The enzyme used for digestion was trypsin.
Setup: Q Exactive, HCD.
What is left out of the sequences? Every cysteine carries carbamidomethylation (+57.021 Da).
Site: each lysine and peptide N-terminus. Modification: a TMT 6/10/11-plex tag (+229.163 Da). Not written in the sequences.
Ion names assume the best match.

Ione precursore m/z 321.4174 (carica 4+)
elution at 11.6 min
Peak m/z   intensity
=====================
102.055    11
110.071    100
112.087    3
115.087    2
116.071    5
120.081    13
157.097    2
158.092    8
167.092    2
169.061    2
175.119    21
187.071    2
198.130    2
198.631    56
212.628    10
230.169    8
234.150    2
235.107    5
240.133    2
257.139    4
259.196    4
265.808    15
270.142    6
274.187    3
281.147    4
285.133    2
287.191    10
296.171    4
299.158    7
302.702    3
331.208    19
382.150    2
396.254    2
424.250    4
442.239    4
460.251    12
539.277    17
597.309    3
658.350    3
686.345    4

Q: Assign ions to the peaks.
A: 175.119: y1 +R, 274.187: y2 +V, 331.208: y3 +G, 460.251: y4 +E, 597.309: y5 +H, 299.158: y5^2+, 287.191: b1 +G, 424.250: b2 +H, 212.628: b2^2+, 539.277: b3 +D, 270.142: b3^2+, 686.345: b4 +F, 158.092: y1-17, 442.239: y4-18, 259.196: a1, 396.254: a2, 658.350: a4, 157.097: int GV, 169.061: int EG-18, 187.071: int EG, 257.139: int FH-28, 285.133: int FH, 102.055: imm(E), 110.071: imm(H), 112.087: imm(R-17), 120.081: imm(F), 230.169: tag ion

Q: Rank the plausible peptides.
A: GHDFHEGVR (confidence 99%)

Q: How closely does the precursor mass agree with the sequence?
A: Since the calculated m/z is 321.4177, the error works out to -1.0 ppm.

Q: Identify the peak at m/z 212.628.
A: mz=212.628; ion=b2^2+; description=the first 2 residues (GH), charge 2+